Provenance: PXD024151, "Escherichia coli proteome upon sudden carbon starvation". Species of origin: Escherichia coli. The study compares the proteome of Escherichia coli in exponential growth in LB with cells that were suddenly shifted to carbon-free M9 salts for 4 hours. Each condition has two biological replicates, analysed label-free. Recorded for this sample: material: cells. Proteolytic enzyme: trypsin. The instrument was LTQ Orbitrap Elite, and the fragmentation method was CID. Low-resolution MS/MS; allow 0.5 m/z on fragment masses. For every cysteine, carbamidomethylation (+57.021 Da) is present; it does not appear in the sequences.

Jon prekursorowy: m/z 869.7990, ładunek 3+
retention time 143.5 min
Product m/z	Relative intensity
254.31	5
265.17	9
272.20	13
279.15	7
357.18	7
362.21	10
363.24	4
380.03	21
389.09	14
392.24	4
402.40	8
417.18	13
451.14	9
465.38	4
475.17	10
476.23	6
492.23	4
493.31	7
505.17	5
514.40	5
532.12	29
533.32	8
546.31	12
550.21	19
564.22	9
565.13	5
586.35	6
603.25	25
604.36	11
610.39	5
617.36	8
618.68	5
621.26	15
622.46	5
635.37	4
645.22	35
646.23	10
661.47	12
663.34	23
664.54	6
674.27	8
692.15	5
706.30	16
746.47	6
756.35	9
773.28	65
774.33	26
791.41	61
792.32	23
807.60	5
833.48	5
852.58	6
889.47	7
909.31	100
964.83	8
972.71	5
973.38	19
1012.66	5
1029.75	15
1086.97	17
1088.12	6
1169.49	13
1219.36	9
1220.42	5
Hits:
1. VATYDLQPEMSSAELTEKLVAAIK (prob. 90%)
Chemical formula: C115H191N27O39S
Calculated monoisotopic mass: 2606.3513 Da
Precursor error: +9.1 ppm
Intensity explained: 57%
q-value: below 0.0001
Organism: Escherichia coli
Measured neutral mass: 2606.375 Da
Marked peaks: 909.31 y17 2+; 773.28 b7-H2O; 791.41 b7; 645.22 b6-H2O; 532.12 b5-H2O; 774.33 b7-H2O M+1; 792.32 b7 M+1; 663.34 b6; 550.21 b5; 973.38 y18 2+; 1086.97 y20 2+; 1029.75 y19 2+; 272.20 b3; 417.18 b4-H2O; 646.23 b6-H2O M+1; 1219.36 y22 2+; 402.40 y4; 972.71 y9